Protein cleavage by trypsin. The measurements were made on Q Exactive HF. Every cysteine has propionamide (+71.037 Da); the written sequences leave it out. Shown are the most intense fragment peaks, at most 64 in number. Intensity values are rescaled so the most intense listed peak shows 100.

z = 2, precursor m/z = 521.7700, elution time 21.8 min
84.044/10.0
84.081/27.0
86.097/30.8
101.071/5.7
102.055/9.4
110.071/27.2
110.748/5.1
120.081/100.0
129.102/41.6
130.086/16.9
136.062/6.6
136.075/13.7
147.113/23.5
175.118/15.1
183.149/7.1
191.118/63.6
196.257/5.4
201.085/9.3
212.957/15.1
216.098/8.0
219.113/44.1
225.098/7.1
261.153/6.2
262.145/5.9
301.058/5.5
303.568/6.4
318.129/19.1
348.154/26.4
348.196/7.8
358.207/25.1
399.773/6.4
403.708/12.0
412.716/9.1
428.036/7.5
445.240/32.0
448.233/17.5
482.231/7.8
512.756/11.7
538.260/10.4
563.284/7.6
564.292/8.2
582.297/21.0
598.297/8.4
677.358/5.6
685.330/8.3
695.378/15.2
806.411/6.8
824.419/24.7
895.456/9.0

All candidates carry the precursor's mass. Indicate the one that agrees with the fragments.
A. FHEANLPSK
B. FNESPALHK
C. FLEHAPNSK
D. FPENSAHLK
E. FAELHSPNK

Answer: E

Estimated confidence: 99%
Ion assignments:
* 147.11 = y1
* 261.15 = y2
* 358.21 = y3
* 445.24 = y4
* 582.30 = y5
* 695.38 = y6
* 348.20 = y6++
* 824.42 = y7
* 412.72 = y7++
* 895.46 = y8
* 448.23 = y8++
* 219.11 = b2
* 348.15 = b3
* 598.30 = b5
* 685.33 = b6
* 129.10 = y1-H2O
* 130.09 = y1-NH3
* 564.29 = y5-H2O
* 806.41 = y7-H2O
* 403.71 = y7-H2O++
* 191.12 = a2
* 201.09 = internal AE
* 225.10 = internal HS
* 84.04 = imm E-H2O
* 84.08 = imm K-NH3
* 86.10 = imm L/I
* 102.06 = imm E
* 110.07 = imm H
* 120.08 = imm F